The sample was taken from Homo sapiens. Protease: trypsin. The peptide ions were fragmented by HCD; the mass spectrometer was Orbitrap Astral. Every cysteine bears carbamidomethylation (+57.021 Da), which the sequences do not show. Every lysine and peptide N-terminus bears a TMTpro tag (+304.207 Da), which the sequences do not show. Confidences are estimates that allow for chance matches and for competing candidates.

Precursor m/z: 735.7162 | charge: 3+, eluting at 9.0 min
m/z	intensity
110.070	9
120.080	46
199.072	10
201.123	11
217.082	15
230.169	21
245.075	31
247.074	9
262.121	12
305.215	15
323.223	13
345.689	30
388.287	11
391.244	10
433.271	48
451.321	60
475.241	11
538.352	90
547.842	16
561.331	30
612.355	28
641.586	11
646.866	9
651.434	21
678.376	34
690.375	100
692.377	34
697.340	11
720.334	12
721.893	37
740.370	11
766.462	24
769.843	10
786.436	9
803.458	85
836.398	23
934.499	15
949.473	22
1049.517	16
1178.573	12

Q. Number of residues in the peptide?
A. A total of 13 residues.

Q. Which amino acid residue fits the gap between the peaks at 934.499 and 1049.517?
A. The residue mass of aspartate (D) is 115.027, which matches the gap of 115.018.

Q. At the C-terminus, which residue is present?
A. Lysine, K.

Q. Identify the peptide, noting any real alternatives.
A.
1. QQELMDENFDLSK: 0.99

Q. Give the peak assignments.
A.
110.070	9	?
120.080	46	immonium F
199.072	10	?
201.123	11	internal-LS
217.082	15	internal-DE-CO
230.169	21	?
245.075	31	internal-DE
247.074	9	internal-MD
262.121	12	internal-NF
305.215	15	intact tag
323.223	13	?
345.689	30	?
388.287	11	?
391.244	10	?
433.271	48	b1+
451.321	60	y1+
475.241	11	?
538.352	90	y2+
547.842	16	?
561.331	30	b2+
612.355	28	?
641.586	11	?
646.866	9	?
651.434	21	y3+
678.376	34	?
690.375	100	b3+
692.377	34	?
697.340	11	?
720.334	12	?
721.893	37	?
740.370	11	?
766.462	24	y4+
769.843	10	?
786.436	9	b4-NH3+
803.458	85	b4+
836.398	23	?
934.499	15	b5+
949.473	22	?
1049.517	16	b6+
1178.573	12	b7+

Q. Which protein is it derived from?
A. Calcium-binding and coiled-coil domain-containing protein 2 (CALCOCO2, Q13137), residues 300 to 312.

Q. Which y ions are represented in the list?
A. y1, y2, y3 and y4.